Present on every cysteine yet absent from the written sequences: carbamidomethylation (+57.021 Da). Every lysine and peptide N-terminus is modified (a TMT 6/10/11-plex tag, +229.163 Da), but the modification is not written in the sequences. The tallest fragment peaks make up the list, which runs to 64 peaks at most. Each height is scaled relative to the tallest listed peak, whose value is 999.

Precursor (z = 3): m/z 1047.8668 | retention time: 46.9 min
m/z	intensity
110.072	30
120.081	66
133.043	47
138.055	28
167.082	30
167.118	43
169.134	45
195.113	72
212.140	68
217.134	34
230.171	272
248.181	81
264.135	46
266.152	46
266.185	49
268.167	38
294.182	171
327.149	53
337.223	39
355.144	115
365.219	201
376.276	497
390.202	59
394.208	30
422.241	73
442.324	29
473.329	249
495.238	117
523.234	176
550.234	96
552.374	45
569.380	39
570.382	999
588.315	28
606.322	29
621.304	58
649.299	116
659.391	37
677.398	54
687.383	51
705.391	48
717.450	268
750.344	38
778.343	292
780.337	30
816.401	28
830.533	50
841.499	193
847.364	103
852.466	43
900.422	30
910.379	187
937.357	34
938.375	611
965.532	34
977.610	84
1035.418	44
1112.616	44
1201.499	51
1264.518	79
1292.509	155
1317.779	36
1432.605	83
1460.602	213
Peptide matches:
* CCVECPPCPAPPVAGPSVFLFPPK: 99%
Elemental formula: C137[13C]8H223N31[15N]2O36S4
Mass error: +1.9 ppm
Bonds covered: 15 of 23
Organism: Homo sapiens
Precursor neutral mass: 3140.579 Da
Annotation: 120.081 = F immonium | 133.043 = C(cam) immonium | 167.118 = int. PP-CO | 195.113 = int. PP | 230.171 = intact tag | 266.152 = int. PAP | 268.167 = int. PVA | 294.182 = int. PPV | 355.144 = int. CPP | 365.219 = int. APPV | 376.276 = y1 | 390.202 = b1 | 422.241 = int. PPVAG | 473.329 = y2 | 523.234 = int. PPCPA | 550.234 = b2 | 552.374 = y3-H2O | 570.382 = y3 | 621.304 = a3 | 649.299 = b3 | 659.391 = y10++ | 717.450 = y4 | 750.344 = a4 | 778.343 = b4 | 830.533 = y5 | 841.499 = y14++ | 910.379 = a5 | 938.375 = b5 | 977.610 = y6 | 1035.418 = b6 | 1264.518 = a8 | 1292.509 = b8 | 1317.779 = y10 | 1432.605 = a10 | 1460.602 = b10

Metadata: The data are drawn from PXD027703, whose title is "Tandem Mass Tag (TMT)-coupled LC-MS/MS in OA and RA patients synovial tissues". Origin (species): Homo sapiens. The sample: run type: fraction series; material: synovial tissue; mixed groups: rheumatoid arthritis pools and osteoarthritis pools; extract: high pH reversed-phase peptide fraction. Digestion enzyme: trypsin. Measured on Q Exactive (HCD).